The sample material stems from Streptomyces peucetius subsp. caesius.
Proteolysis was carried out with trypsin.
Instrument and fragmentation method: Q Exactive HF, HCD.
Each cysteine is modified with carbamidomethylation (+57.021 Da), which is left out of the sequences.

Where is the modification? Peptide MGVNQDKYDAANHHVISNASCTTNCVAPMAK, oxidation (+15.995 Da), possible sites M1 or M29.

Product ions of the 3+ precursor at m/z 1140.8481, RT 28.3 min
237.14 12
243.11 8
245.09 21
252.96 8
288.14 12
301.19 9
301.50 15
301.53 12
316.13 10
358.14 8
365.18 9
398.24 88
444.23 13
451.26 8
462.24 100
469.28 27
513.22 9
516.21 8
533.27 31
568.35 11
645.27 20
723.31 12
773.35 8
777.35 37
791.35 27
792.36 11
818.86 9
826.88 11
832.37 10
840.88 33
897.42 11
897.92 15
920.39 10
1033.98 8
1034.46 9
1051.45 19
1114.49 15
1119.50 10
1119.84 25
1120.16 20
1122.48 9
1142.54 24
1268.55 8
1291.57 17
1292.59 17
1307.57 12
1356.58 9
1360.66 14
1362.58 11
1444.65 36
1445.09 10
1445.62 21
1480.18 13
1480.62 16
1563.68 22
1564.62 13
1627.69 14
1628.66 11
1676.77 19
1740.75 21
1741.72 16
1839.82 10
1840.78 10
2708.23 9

Site = M29; peptide = MGVNQDKYDAANHHVISNASCTTNCVAPM[+15.9949]AK. Judged by y(4) at 462.24, b(15)++ at 840.88 and b(13) at 1444.65, the fit is to M29 and not to M1.

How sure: 0.99
Explained peaks:
- internal-HV, 237.14
- internal-NQ, 243.11
- internal-PM[+15.9949], 245.09
- b(3), 288.14
- y(3)-CH4SO, 301.19
- internal-APM[+15.9949], 316.13
- internal-NQD, 358.14
- y(3), 365.18
- y(4)-CH4SO, 398.24
- y(4)-H2O, 444.23
- y(4), 462.24
- y(5)-CH4SO, 469.28
- b(5)-NH3, 513.22
- y(5), 533.27
- y(6)-CH4SO, 568.35
- b(6), 645.27
- b(7), 773.35
- b(14)++, 791.35
- y(7), 792.36
- b(15)-NH3++, 832.37
- b(15)++, 840.88
- b(16)++, 897.42
- b(16)++ isotope, 897.92
- b(9), 1051.45
- y(20)++, 1114.49
- precursor-CH4SO+++, 1119.50
- precursor-CH4SO+++ isotope, 1119.84
- b(10), 1122.48
- y(11), 1268.55
- y(12)-CH4SO, 1291.57
- b(12), 1307.57
- b(13), 1444.65
- b(27)++, 1480.18
- b(14)-H2O, 1563.68
- y(15), 1627.69
- y(16)-CH4SO, 1676.77
- y(16), 1740.75
- y(17), 1839.82